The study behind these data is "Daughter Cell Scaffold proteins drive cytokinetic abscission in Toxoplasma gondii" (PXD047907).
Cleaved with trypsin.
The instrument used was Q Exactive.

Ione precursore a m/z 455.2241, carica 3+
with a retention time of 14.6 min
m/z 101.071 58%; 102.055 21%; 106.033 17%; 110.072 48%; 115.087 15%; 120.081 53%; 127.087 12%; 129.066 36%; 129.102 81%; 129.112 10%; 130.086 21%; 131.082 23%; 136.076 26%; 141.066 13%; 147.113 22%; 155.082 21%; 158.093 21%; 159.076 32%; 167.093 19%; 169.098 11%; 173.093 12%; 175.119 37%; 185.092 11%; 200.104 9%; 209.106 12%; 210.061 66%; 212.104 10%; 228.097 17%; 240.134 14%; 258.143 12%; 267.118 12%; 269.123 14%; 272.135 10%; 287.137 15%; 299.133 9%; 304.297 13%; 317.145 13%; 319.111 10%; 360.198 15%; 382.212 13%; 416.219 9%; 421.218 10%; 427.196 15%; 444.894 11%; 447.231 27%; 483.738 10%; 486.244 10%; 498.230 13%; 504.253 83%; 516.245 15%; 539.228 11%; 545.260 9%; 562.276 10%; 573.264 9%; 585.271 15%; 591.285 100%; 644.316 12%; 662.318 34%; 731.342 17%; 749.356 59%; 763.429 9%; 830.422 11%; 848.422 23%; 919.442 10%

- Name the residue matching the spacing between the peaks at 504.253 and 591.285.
  The observed gap, 87.032, agrees with the residue mass of serine (S), 87.032.

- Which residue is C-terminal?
  It is arginine (R).

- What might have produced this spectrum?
  GAASSAAVSASGSANR
Reliability: high

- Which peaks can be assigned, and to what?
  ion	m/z
y6	591.285
y5	504.253
y8	749.356
a2	101.071
y1	175.119
b2	129.066
y7	662.318
int. AS	159.076
y4	447.231
int. AS-CO	131.082
y9	848.422
y1-NH3	158.093
y8-H2O	731.342
y3	360.198
b7	516.245
b6-H2O	427.196
b4	287.137
b4-H2O	269.123
int. AVS-H2O	240.134
int. AS-H2O	141.066
int. AASS	317.145
b7-H2O	498.230
int. AVS	258.143
y7-H2O	644.316
y9-H2O	830.422
immonium R	129.112
y5-H2O	486.244
y2-NH3	272.135
b3	200.104
y6-H2O	573.264

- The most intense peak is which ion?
  m/z 591.285: y6, the last 6 residues (SGSANR), charge 1+.

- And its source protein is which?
  LsmAD domain-containing protein (TGGT1_231440, S7WJ46), residues 365 to 380.

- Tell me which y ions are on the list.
  y1, y3, y4, y5, y6, y7, y8 and y9.